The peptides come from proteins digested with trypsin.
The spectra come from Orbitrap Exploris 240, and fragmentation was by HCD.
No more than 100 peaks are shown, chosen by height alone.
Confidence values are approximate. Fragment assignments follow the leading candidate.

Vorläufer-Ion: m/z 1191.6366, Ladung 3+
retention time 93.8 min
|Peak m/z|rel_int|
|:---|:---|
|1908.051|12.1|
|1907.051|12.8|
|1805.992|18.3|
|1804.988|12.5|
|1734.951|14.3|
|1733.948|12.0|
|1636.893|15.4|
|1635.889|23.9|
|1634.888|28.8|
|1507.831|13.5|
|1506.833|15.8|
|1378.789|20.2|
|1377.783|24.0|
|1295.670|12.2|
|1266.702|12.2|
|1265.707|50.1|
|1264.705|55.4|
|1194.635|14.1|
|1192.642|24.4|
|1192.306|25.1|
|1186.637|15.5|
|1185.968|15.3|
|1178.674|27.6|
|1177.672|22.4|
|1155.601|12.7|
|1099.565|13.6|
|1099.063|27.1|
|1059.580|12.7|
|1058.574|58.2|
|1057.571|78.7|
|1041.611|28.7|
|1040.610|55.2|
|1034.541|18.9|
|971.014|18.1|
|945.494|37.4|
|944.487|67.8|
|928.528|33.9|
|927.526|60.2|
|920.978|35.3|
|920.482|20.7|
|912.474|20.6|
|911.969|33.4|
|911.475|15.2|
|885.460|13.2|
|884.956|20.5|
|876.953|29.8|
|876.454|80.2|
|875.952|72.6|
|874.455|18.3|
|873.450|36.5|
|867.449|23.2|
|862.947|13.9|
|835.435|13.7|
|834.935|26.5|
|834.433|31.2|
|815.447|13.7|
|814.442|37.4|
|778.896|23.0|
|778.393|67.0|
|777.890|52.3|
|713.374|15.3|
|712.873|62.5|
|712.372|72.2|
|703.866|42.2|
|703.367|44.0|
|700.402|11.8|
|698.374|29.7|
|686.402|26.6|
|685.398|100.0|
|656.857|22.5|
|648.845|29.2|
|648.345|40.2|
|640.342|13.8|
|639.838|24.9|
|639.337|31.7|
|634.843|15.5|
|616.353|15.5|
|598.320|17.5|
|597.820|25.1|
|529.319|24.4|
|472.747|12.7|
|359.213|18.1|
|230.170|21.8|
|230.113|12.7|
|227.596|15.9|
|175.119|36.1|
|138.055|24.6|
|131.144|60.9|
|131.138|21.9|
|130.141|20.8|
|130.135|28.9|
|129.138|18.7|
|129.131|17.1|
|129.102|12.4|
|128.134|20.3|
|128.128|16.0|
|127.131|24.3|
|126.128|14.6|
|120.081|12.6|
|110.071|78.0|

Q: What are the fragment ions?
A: imm. H = 110.071, reporter ion = 126.128, reporter ion = 127.131, reporter ion = 128.128, reporter ion = 128.134, reporter ion = 129.131, reporter ion = 129.138, reporter ion = 130.135, reporter ion = 130.141, reporter ion = 131.138, reporter ion = 131.144, y1 = 175.119, TQ internal = 230.113, intact tag = 230.170, b1 = 359.213, b3 = 529.319, b9++ = 597.820, b9++ iso1 = 598.320, b4 = 616.353, b10-H2O++ = 639.337, b10-H2O++ iso1 = 639.838, b10-H2O++ iso2 = 640.342, b10++ = 648.345, b10++ iso1 = 648.845, y7 = 685.398, y7 iso1 = 686.402, b11-H2O++ = 703.367, b11-H2O++ iso1 = 703.866, b11++ = 712.372, b11++ iso1 = 712.873, b11++ iso2 = 713.374, b12++ = 777.890, b12++ iso1 = 778.393, b12++ iso2 = 778.896, y8 = 814.442, y8 iso1 = 815.447, b13++ = 834.433, b13++ iso1 = 834.935, b13++ iso2 = 835.435, b6 = 873.450, b6 iso1 = 874.455, b14-H2O++ = 875.952, b14-H2O++ iso1 = 876.454, b14-H2O++ iso2 = 876.953, b14++ = 884.956, b14++ iso1 = 885.460, b15-H2O++ = 911.475, b15-NH3++ = 911.969, b15-NH3++ iso1 = 912.474, b15++ = 920.482, b15++ iso1 = 920.978, y9 = 927.526, y9 iso1 = 928.528, b7 = 944.487, b7 iso1 = 945.494, y10 = 1040.610, y10 iso1 = 1041.611, b8 = 1057.571, b8 iso1 = 1058.574, b8 iso2 = 1059.580, y11 = 1177.672, y11 iso1 = 1178.674, p-NH3+++ = 1185.968, b9 = 1194.635, y12 = 1264.705, y12 iso1 = 1265.707, y12 iso2 = 1266.702, b10 = 1295.670, y13 = 1377.783, y13 iso1 = 1378.789, y14 = 1506.833, y14 iso1 = 1507.831, y15 = 1634.888, y15 iso1 = 1635.889, y15 iso2 = 1636.893, y16 = 1733.948, y16 iso1 = 1734.951, y17 = 1804.988, y17 iso1 = 1805.992

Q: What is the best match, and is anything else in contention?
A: (+229.16)-EGISQEALHTQMLTAVQEISHLIEPLASAAR [confident, 99%]

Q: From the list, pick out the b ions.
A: b1, b3, b4, b6, b7, b8, b9, b10, b11, b12, b13, b14 and b15.